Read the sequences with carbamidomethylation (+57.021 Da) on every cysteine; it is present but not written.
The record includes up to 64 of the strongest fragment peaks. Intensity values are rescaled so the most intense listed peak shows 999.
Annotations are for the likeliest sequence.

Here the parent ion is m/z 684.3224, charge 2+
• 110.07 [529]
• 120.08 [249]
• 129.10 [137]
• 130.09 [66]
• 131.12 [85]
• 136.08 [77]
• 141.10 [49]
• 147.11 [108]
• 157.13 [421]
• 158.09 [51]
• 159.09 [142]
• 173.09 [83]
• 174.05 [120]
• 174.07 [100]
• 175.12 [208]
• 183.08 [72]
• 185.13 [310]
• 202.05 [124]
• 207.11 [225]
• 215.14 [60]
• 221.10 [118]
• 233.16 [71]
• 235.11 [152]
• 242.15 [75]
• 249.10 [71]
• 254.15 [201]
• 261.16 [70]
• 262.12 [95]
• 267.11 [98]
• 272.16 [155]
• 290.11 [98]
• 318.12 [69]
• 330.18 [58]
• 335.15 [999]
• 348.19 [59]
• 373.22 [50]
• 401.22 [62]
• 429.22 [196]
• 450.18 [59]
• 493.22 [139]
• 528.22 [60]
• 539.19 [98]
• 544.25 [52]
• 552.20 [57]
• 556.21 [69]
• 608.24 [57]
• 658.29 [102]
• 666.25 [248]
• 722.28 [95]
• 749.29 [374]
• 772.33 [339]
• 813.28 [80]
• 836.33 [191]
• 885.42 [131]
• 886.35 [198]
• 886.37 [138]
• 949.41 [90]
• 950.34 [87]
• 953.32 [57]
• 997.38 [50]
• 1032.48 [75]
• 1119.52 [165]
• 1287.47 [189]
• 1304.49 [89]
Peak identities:
175.12	y1+
493.22	y4+
608.24	y5+
722.28	y6+
836.33	y7+
949.41	y8+
185.13	b2+
272.16	b3+
158.09	y1-NH3+
429.22	y4-CH4SO+
658.29	y6-CH4SO+
772.33	y7-CH4SO+
885.42	y8-CH4SO+
1032.48	y9-CH4SO+
1119.52	y10-CH4SO+
254.15	b3-H2O+
401.22	b4-H2O+
157.13	a2+
330.18	int. LSF-H2O
348.19	int. LSF
120.08	Imm-F
Putative peptide: ALSFLNNDGNM[Oxidation]R (prob. 99%)
PTMs: oxidation on M11
Molecular formula: C56H90N18O20S
Monoisotopic mass: 1366.6299 Da
Mass error: +0.2 ppm
Bond coverage: 8 of 11
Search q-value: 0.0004

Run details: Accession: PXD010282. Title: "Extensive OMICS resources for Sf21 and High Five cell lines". The study's record names Spodoptera frugiperda and Trichoplusia ni. Conditions of this sample: strain: Sf21; material: cells; extract: tryptic peptides, high pH reversed-phase prefractionated; method: MaxQuant Andromeda peak list, HCD FTMS. Protease used: trypsin. Processing: isotope clusters collapsed and converted to charge 1; other peaks left as measured.